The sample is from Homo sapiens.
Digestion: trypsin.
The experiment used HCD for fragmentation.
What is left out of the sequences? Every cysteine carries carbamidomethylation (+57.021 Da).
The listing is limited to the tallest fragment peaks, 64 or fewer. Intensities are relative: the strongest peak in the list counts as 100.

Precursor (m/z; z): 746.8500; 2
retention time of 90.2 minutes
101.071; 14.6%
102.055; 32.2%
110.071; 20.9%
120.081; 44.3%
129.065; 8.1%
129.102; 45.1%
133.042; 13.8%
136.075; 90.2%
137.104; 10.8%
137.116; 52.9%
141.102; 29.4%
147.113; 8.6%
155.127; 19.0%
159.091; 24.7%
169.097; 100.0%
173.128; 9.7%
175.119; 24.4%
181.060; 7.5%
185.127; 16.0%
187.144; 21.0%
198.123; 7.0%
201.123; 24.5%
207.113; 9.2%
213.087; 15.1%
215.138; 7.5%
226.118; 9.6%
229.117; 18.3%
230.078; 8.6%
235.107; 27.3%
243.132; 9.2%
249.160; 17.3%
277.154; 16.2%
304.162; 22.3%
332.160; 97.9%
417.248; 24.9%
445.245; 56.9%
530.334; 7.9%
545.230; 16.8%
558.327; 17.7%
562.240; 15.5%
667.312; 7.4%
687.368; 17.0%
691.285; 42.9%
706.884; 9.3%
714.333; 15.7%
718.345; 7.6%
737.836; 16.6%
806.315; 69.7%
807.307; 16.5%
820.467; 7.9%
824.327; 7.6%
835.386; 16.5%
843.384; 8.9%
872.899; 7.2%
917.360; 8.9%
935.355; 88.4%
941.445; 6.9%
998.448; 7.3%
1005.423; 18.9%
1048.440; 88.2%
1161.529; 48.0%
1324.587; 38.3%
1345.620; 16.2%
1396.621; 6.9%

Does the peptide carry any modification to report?
Yes, it carries deamidation on N7.

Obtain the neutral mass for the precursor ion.
1491.685 Da, calculated as (m/z − 1.00728) × 2.

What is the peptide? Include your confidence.
PAYLLEN(+0.98)EEEER (confidence 0.90)

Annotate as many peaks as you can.
* 169.097 = b2
* 332.160 = b3
* 136.075 = imm Y
* 935.355 = y7
* 1048.440 = y8
* 806.315 = y6
* 445.245 = b4
* 1161.529 = y9
* 691.285 = y5
* 1324.587 = y10
* 102.055 = imm E
* 141.102 = a2
* 235.107 = internal-AY
* 417.248 = a4
* 175.119 = y1
* 304.162 = y2
* 558.327 = b5
* 249.160 = internal-YL-CO
* 687.368 = b6
* 737.836 = precursor-H2O++
* 277.154 = internal-YL
* 562.240 = y4
* 243.132 = internal-LE
* 207.113 = internal-AY-CO
* 530.334 = a5
* 215.138 = internal-LE-CO

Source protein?
FAD synthase (FLAD1, Q8NFF5), residues 572 to 583.

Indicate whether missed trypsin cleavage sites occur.
Missed sites: 0.